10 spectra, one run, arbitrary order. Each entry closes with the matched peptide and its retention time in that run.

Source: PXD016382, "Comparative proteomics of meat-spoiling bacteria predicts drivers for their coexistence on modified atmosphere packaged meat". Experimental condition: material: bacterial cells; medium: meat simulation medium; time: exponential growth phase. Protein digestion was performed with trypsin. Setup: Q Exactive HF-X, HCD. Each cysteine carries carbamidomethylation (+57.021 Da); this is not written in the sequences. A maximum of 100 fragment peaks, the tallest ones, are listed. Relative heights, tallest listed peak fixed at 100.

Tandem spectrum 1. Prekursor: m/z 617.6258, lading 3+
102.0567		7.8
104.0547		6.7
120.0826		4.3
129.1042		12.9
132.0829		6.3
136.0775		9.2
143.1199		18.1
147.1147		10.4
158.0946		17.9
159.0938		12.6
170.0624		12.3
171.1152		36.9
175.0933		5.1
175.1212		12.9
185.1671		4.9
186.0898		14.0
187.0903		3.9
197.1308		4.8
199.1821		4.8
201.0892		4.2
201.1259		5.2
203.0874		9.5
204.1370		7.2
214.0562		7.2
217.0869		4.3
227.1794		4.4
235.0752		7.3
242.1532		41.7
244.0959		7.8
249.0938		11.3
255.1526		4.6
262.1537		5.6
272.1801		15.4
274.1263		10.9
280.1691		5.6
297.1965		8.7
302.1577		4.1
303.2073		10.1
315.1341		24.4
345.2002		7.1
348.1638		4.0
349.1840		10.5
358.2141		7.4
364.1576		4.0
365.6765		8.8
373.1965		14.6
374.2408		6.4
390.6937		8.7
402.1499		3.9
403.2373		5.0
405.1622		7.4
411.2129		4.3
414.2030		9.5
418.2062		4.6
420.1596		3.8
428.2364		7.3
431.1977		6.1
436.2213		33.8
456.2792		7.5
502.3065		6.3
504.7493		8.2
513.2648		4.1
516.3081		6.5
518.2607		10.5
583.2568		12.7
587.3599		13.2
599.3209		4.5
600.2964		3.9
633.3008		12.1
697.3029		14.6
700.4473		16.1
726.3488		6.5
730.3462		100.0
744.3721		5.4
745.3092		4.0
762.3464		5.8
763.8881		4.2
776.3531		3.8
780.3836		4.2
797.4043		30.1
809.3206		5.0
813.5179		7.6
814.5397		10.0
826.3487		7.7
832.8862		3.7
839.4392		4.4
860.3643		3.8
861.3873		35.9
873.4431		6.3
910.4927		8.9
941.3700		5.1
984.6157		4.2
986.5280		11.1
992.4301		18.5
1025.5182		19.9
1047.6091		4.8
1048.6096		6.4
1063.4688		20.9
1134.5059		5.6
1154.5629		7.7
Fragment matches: 436.2213 y4, 797.4043 b6, 1025.5182 b8, 158.0946 y1-NH3, 272.1801 a2, 697.3029 y6, 175.1212 y1, 583.2568 y5, 159.0938 immonium W, 633.3008 y6-CH4SO, 349.1840 y3, 910.4927 b7, 390.6937 b6-NH3++, 504.7493 b8-NH3++, 102.0567 immonium E, 1154.5629 b9, 826.3487 y7, 456.2792 b3, 405.1622 y7-NH3++, 104.0547 immonium M, 762.3464 y7-CH4SO, 262.1537 y2, 175.0933 y3++, 941.3700 y8, 809.3206 y7-NH3, 418.2062 y4-H2O, 780.3836 b6-NH3, 513.2648 b8++, 776.3531 y13++, 832.8862 y14++
Peptide call: WIRPEDLDENM[Oxidation]SSSR, probability 0.99
Further peaks fit a co-eluting peptide: VAAMMPDDVER, charge 2, m/z 617.29; its peaks: 171.1152 b2, 242.1532 b3, 373.1965 b4, 403.2373 y3, 518.2607 y4, 730.3462 y6, 861.3873 y7, 992.4301 y8, 1063.4688 y9, 1134.5059 y10
Retention time: 40.1 min

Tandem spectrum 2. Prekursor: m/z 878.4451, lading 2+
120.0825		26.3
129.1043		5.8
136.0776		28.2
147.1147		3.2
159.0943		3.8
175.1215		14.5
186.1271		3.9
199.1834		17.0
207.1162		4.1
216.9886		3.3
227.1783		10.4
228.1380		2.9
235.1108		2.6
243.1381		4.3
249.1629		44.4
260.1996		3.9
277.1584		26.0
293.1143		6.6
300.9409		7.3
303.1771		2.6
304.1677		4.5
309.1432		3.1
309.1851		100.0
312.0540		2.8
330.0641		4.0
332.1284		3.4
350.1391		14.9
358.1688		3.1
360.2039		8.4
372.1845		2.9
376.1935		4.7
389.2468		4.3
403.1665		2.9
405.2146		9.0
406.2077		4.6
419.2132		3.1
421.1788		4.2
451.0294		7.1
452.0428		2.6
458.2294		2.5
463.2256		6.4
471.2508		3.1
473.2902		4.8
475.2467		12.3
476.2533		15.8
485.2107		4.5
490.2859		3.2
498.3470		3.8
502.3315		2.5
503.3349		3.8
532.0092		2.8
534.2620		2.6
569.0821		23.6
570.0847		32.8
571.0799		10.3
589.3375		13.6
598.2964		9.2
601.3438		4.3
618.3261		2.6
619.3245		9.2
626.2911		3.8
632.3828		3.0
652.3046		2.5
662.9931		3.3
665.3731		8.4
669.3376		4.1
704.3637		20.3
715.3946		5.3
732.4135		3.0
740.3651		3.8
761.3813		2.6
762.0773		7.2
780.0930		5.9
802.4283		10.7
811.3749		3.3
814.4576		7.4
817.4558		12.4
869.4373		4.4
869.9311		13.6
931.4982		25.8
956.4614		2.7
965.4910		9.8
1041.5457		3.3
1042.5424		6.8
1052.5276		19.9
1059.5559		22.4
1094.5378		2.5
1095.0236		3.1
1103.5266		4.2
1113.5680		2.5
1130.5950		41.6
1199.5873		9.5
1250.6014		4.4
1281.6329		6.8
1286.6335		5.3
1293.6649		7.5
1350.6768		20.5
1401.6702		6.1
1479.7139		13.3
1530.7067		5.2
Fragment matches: 249.1629 a2, 1130.5950 y10, 136.0776 immonium Y, 277.1584 b2, 931.4982 y8, 1059.5559 y9, 1350.6768 y12, 704.3637 y6, 1052.5276 b9, 476.2533 y4, 350.1391 YEG internal, 175.1215 y1, 869.9311 parent-NH3++, 589.3375 y5, 1479.7139 y13, 817.4558 y7, 598.2964 a5, 405.2146 y3, 1293.6649 y11, 463.2256 b4, 304.1677 y2, 869.4373 parent-H2O++, 421.1788 EGYA internal, 626.2911 b5, 740.3651 y13++, 332.1284 YEG-H2O internal, 1041.5457 y9-H2O, 1113.5680 y10-NH3
Peptide call: LYEGYAQNLDLATER, probability 0.99
Further peaks fit a co-eluting peptide: LLEDSFSYSNQLGQR, charge 2, m/z 878.94; its peaks: 227.1783 b2, 360.2039 y3, 471.2508 b4, 473.2902 y4, 715.3946 y6, 802.4283 y7, 965.4910 y8, 1286.6335 y11, 1530.7067 y13
Retention time: 48.5 min

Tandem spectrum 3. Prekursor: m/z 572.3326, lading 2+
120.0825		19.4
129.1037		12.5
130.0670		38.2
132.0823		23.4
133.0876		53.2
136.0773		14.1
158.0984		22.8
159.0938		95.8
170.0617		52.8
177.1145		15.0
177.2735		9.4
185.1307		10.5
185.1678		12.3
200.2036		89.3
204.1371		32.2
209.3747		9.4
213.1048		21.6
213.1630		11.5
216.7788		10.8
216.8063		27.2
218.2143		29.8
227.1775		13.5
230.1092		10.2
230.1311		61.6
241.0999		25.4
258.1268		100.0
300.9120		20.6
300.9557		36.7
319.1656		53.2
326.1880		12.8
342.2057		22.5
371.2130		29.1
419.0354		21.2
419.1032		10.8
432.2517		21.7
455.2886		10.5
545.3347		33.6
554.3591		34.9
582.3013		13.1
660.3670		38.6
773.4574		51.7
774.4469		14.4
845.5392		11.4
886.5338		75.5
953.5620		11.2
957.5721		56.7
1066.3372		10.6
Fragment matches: 258.1268 b2, 159.0938 immonium W, 886.5338 y8, 230.1311 a2, 957.5721 y9, 319.1656 y3, 773.4574 y7, 660.3670 y6, 545.3347 y5, 204.1371 y2, 371.2130 b3, 342.2057 LLD internal, 432.2517 y4, 227.1775 LL internal, 129.1037 y1-H2O, 185.1307 AL internal
Peptide call: WALLDLIDGK, probability 0.99
Retention time: 66.2 min

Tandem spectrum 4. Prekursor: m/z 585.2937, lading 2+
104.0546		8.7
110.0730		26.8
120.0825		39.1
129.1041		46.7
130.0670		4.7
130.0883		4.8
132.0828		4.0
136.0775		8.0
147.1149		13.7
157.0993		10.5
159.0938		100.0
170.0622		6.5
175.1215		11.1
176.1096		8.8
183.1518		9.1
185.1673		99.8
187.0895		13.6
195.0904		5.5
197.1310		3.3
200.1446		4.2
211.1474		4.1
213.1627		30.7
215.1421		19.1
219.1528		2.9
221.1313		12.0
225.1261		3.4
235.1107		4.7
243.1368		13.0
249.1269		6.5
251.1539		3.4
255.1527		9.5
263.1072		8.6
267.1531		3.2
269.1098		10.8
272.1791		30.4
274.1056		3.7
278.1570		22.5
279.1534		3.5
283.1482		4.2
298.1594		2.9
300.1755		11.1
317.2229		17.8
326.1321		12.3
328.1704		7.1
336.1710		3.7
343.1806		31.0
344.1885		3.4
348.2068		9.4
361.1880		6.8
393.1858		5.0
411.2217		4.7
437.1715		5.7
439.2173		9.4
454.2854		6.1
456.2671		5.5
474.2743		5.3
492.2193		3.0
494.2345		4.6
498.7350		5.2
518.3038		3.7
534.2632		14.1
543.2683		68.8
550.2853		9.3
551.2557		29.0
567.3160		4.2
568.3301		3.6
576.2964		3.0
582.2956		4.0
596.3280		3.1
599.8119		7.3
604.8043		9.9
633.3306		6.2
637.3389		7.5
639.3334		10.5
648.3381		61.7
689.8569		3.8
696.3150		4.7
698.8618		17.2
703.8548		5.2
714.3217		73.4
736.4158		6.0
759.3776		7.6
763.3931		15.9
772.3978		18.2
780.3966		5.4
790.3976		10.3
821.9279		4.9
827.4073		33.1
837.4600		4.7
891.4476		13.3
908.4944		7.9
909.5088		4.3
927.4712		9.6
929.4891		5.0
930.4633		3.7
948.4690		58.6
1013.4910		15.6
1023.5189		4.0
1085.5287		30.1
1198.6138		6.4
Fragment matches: 159.0938 immonium W, 714.3217 y6, 129.1041 a2, 827.4073 y7, 343.1806 b3, 551.2557 y5, 278.1570 y2, 1013.4910 y8, 147.1149 y1, 157.0993 b2, 104.0546 immonium M, 136.0775 immonium Y, 437.1715 YGTD internal, 456.2671 b4, 498.7350 y8-NH3++, 393.1858 y3, 130.0883 y1-NH3, 696.3150 y6-H2O, 494.2345 y4, 274.1056 GTD internal
Peptide call: GVWLYGTDMK, probability 0.99
Further peaks fit a co-eluting peptide: LVFTPLHGTGQMLGER, charge 3, m/z 585.99; its peaks: 175.1215 y1, 213.1627 b2, 361.1880 y3, 474.2743 y4, 790.3976 y7, 891.4476 y8, 948.4690 y9, 1085.5287 y10, 1198.6138 y11
Retention time: 50.3 min

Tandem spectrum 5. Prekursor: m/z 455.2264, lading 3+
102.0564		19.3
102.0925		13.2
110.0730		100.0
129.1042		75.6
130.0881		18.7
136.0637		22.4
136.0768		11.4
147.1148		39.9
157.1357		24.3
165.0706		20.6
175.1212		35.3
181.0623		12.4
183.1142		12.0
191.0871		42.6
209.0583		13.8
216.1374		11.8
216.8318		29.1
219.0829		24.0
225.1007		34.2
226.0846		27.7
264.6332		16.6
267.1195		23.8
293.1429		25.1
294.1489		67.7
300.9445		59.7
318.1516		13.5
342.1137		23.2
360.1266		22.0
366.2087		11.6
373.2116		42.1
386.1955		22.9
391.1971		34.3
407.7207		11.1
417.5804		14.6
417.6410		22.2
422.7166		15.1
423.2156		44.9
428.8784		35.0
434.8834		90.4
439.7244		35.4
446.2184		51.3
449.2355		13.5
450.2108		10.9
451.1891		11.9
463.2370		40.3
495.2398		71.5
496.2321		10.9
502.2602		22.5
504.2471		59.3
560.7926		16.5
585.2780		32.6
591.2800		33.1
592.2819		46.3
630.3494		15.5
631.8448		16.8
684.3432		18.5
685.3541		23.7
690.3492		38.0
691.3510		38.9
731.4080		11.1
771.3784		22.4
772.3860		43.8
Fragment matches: 129.1042 y1-H2O, 495.2398 y8-H2O++, 504.2471 y8++, 373.2116 y3, 147.1148 y1, 439.7244 y7++, 226.0846 b2-H2O, 502.2602 y4, 102.0564 a1, 130.0881 y1-NH3, 560.7926 y9++, 630.3494 y5, 366.2087 y6++, 731.4080 y6, 496.2321 b8++
Peptide call: ENIEM[Oxidation]TKEPEK, probability 0.99
Retention time: 23.7 min

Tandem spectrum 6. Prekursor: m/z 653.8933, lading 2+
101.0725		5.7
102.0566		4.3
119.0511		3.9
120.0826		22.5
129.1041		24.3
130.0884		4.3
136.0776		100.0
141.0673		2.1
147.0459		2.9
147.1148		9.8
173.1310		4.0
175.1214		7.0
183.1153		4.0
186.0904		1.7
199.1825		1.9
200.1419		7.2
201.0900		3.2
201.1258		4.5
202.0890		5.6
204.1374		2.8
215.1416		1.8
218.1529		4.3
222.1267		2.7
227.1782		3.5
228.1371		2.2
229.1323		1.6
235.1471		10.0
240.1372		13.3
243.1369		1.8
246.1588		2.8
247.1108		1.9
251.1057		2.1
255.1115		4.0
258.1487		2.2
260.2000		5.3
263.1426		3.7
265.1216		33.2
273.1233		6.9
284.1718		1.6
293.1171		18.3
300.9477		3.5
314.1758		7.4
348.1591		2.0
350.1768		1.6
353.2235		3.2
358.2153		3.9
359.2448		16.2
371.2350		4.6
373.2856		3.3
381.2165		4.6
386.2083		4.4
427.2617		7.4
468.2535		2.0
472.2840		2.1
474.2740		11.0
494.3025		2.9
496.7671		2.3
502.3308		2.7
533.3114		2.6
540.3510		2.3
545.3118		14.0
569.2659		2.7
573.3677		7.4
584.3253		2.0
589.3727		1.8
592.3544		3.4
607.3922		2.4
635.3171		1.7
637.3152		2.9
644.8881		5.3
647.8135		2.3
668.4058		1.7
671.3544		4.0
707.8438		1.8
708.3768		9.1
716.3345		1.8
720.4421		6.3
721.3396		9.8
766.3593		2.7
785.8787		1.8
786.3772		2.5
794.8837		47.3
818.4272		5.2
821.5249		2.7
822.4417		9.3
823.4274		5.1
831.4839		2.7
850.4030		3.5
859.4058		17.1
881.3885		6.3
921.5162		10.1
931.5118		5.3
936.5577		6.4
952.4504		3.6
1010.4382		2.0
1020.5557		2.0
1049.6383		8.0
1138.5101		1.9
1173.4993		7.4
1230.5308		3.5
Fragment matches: 136.0776 immonium Y, 129.1041 y1-H2O, 545.3118 b9++, 240.1372 b2-H2O, 147.1148 y1, 1049.6383 y9, 200.1419 y2-H2O, 936.5577 y8, 644.8881 parent-H2O++, 371.2350 b3, 381.2165 y3, 201.1258 y2-NH3, 102.0566 a1, 130.0884 y1-NH3, 218.1529 y2, 353.2235 b3-H2O, 494.3025 y4, 821.5249 y7, 607.3922 y5, 258.1487 b2, 468.2535 b4-H2O, 589.3727 y10++
Peptide call: EKLDTLLLYAK, probability 0.99
Further peaks fit a co-eluting peptide: QVDKDFNAQKEQYGDQFAELLK, charge 4, m/z 654.34; its peaks: 228.1371 b2, 260.2000 y2, 373.2856 y3, 502.3308 y4, 573.3677 y5, 720.4421 y6, 1020.5557 y9
Retention time: 50.5 min

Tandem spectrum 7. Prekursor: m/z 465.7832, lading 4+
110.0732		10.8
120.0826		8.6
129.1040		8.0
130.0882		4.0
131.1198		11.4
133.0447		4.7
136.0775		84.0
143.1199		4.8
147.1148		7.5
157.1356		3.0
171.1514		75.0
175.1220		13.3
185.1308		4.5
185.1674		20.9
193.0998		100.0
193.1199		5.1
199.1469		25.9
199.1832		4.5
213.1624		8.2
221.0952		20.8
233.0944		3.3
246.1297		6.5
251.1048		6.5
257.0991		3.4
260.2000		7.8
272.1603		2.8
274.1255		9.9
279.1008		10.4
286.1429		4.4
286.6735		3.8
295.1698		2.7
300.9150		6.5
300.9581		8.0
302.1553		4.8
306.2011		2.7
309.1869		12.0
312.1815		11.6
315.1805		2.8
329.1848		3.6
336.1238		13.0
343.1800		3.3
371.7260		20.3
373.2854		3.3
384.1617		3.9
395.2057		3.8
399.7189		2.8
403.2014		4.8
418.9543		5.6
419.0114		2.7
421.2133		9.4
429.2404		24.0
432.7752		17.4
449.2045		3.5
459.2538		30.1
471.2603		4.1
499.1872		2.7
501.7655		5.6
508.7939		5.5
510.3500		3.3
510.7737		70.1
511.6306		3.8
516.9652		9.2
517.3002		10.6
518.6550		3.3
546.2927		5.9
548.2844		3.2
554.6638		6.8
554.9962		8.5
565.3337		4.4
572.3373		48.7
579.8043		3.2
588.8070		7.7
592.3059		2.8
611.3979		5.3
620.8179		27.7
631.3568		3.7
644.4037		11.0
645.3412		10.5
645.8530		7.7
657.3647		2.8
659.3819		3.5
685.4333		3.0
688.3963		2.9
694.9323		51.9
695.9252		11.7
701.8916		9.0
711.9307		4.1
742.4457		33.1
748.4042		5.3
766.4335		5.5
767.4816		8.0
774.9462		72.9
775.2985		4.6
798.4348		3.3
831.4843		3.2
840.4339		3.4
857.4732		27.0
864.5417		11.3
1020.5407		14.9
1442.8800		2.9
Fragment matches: 171.1514 a2, 774.9462 y14++, 694.9323 y13++, 199.1469 b2, 432.7752 y8++, 864.5417 y8, 644.4037 y12++, 110.0732 immonium H, 517.3002 y14+++ isotope, 516.9652 y14+++, 554.9962 y15+++ isotope, 767.4816 y7, 129.1040 y1-H2O, 260.2000 y2, 147.1148 y1, 554.6638 y15+++, 766.4335 y14-NH3++, 611.3979 y5, 133.0447 immonium C(cam), 130.0882 y1-NH3, 395.2057 GVTH internal, 373.2854 y3, 510.3500 y4, 831.4843 y15++, 315.1805 TGR internal, 306.2011 y5++
Peptide call: VVICTGRPLPGVTHLLK, probability 0.99
Retention time: 46.9 min

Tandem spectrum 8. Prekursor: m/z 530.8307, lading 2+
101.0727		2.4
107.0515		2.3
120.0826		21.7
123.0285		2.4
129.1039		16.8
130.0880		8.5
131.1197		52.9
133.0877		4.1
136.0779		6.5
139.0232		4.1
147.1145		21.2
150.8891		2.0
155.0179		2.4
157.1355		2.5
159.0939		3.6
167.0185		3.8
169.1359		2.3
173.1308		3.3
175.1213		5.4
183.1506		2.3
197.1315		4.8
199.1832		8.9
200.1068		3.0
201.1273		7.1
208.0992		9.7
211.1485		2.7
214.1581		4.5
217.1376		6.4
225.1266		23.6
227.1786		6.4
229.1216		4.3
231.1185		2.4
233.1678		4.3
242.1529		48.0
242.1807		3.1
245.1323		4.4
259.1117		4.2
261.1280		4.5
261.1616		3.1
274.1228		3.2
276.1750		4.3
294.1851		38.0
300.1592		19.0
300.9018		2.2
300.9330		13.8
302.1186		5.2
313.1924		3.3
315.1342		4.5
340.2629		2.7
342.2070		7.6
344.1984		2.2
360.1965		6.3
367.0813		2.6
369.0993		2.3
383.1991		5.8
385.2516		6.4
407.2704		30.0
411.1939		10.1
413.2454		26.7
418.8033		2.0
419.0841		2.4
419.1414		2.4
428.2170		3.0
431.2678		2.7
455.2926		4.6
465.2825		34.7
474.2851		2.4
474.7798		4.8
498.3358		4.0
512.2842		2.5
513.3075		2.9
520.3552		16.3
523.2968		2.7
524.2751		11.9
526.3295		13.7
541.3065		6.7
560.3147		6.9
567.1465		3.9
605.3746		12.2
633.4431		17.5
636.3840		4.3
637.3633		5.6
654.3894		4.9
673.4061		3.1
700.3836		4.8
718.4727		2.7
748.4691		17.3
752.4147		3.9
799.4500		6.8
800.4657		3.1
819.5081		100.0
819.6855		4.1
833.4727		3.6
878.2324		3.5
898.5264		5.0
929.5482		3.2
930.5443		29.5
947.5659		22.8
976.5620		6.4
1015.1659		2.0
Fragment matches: 819.5081 y7, 242.1529 b2, 294.1851 y2, 465.2825 y8-H2O++, 407.2704 y3, 930.5443 y8-NH3, 413.2454 ADLL internal, 225.1266 b2-NH3, 947.5659 y8, 120.0826 immonium F, 147.1145 y1, 300.1592 ADL internal, 633.4431 y5, 748.4691 y6, 129.1039 y1-H2O, 520.3552 y4, 524.2751 b5-NH3, 411.1939 b4-NH3, 199.1832 LL-CO internal, 130.0880 y1-NH3, 342.2070 DLL internal, 201.1273 DL-CO internal, 541.3065 b5, 227.1786 LL internal, 637.3633 b6-NH3, 654.3894 b6, 455.2926 DLLL internal, 214.1581 a2, 315.1342 QAD internal, 636.3840 b6-H2O, 233.1678 LF-CO internal, 229.1216 DL internal, 276.1750 y2-H2O, 313.1924 b3, 929.5482 y8-H2O, 261.1616 LF internal, 200.1068 QA internal, 428.2170 b4, 513.3075 a5, 340.2629 LLL internal, 523.2968 b5-H2O, 101.0727 immonium Q, 474.2851 y8++
Peptide call: IQADLLLFK, probability 0.99
Retention time: 57.3 min

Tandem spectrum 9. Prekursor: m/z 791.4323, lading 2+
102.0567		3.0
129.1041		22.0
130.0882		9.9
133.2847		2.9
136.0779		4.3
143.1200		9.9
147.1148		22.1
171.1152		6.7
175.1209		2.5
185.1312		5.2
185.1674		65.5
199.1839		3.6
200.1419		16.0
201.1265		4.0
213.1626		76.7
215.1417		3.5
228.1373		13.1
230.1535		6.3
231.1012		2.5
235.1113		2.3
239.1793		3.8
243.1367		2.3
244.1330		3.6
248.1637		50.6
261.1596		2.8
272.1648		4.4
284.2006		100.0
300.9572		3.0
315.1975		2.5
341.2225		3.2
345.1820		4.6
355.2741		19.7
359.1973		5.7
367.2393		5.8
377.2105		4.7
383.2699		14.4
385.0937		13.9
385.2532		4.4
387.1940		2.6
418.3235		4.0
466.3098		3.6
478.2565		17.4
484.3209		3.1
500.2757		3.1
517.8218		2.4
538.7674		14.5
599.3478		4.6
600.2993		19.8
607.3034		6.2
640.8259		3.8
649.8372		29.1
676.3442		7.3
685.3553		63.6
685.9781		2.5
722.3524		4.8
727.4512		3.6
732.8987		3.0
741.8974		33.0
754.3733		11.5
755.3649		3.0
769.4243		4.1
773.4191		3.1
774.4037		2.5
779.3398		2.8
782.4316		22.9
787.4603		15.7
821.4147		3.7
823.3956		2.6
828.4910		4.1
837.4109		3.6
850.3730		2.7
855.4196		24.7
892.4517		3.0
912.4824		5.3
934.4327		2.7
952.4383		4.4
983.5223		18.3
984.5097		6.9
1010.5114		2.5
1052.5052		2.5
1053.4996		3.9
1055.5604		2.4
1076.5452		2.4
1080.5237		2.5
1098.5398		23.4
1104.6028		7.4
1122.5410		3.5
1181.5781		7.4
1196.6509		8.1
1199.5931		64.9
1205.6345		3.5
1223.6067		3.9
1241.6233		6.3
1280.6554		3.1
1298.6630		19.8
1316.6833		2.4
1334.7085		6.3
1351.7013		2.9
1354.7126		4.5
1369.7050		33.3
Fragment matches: 284.2006 b3, 213.1626 b2, 185.1674 a2, 1199.5931 y10, 685.3553 y12++, 248.1637 y2, 1369.7050 y12, 741.8974 y13++, 649.8372 y11++, 855.4196 y7, 1098.5398 y9, 782.4316 parent-H2O++, 147.1148 y1, 129.1041 y1-H2O, 600.2993 y10++, 1298.6630 y11, 355.2741 a4, 983.5223 y8, 478.2565 y4, 383.2699 b4, 754.3733 y6, 143.1200 AV-CO internal, 130.0882 y1-NH3, 1181.5781 y10-H2O, 1104.6028 b10, 676.3442 y12-H2O++, 171.1152 AV internal, 230.1535 y2-H2O, 1334.7085 b12, 607.3034 y5, 359.1973 y3-H2O, 185.1312 LA internal, 377.2105 y3, 345.1820 TDK internal, 599.3478 b6, 272.1648 AVT internal, 828.4910 b8, 201.1265 VT internal, 640.8259 y11-H2O++, 244.1330 DK internal, 466.3098 b5-H2O, 837.4109 y7-H2O, 727.4512 b7, 484.3209 b5, 1280.6554 y11-H2O, 102.0567 immonium E, 732.8987 y13-H2O++, 1351.7013 y12-H2O, 387.1940 AVTD internal, 1080.5237 y9-H2O, 231.1012 ET internal, 1316.6833 b12-H2O
Peptide call: VLAVTDKTFETETK, probability 0.99
Retention time: 40.2 min

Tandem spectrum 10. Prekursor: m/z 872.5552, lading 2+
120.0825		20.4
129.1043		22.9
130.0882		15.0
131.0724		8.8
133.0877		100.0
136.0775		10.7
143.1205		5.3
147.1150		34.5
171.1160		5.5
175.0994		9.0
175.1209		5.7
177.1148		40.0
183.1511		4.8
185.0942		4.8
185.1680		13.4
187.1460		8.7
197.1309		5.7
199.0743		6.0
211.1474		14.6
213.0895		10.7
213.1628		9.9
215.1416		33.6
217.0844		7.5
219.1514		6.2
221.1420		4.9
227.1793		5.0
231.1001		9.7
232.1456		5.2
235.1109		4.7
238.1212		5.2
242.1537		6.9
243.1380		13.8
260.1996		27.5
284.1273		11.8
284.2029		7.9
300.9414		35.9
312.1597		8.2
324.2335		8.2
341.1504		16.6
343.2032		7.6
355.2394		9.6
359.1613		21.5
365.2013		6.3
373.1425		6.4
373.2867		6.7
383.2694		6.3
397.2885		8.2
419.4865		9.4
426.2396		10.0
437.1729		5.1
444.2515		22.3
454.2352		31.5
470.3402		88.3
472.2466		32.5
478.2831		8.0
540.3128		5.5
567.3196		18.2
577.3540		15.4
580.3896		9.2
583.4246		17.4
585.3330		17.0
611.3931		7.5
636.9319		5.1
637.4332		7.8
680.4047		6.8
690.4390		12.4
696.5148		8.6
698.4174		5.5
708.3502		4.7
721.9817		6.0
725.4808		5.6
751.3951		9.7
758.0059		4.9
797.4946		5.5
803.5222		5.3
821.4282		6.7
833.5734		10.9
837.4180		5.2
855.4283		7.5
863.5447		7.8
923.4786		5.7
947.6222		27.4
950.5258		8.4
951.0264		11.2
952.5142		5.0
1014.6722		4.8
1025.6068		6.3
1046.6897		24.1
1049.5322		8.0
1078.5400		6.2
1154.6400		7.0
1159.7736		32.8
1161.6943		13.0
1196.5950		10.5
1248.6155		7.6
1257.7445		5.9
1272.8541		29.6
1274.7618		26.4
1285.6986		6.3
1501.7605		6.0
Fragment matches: 470.3402 y4, 147.1150 y1, 1159.7736 y10, 472.2466 b5, 454.2352 b5-H2O, 1272.8541 y11, 260.1996 y2, 947.6222 y8, 1274.7618 b12, 1046.6897 y9, 129.1043 y1-H2O, 444.2515 a5, 359.1613 b4, 567.3196 b6-H2O, 583.4246 y5, 585.3330 b6, 341.1504 b4-H2O, 130.0882 y1-NH3, 211.1474 LP internal, 185.1680 LV-CO internal, 284.1273 b3-H2O, 833.5734 y7, 213.0895 b2-H2O, 213.1628 LV internal, 231.1001 b2, 355.2394 AGLI internal, 580.3896 y10++, 696.5148 y6, 324.2335 LLP internal, 397.2885 GLIL internal, 478.2831 NHLL internal, 284.2029 GLI internal, 637.4332 y11++ isotope, 863.5447 parent-H2O++, 343.2032 TAGL internal, 242.1537 AGL internal, 680.4047 b7-H2O, 373.2867 y3, 365.2013 NHL internal, 721.9817 y13++, 1257.7445 b12-NH3, 171.1160 GL internal, 698.4174 b7, 797.4946 b8, 143.1205 GL-CO internal, 636.9319 y11++, 227.1793 LI internal, 183.1511 LP-CO internal
Peptide call: ETAGLILVNHLLPLIK, probability 0.99
Retention time: 64.8 min